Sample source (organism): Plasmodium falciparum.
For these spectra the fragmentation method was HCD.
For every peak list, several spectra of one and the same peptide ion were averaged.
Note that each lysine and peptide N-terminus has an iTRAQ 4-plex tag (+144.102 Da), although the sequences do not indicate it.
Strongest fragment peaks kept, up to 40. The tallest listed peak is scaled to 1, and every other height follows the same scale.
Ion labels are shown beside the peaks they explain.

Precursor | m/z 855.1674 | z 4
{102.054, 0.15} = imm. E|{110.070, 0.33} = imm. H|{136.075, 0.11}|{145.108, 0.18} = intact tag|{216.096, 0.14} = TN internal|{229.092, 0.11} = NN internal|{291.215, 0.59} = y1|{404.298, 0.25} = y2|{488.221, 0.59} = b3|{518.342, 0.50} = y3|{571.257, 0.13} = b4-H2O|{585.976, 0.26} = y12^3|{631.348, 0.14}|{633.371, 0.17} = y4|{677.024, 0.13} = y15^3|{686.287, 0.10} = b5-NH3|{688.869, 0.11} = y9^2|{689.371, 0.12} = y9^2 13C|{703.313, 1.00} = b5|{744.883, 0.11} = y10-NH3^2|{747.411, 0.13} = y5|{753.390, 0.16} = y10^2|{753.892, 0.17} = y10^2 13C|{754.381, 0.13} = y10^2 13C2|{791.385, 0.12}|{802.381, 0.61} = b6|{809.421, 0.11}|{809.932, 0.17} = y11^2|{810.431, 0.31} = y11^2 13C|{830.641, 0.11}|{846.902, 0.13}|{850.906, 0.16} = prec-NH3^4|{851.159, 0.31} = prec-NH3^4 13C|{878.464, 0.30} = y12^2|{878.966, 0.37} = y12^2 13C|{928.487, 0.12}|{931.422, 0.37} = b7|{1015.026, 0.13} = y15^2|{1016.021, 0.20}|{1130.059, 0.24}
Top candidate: NNDTNVETQNDSSVHIEKENNNDNLK, very high, 99%
Mods: only the fixed ones
Calculated mass: 3416.6406 Da
Order not fixed by the main ion series: N1-D3, T4-N5, T8-D11, S12-V14, K18-N21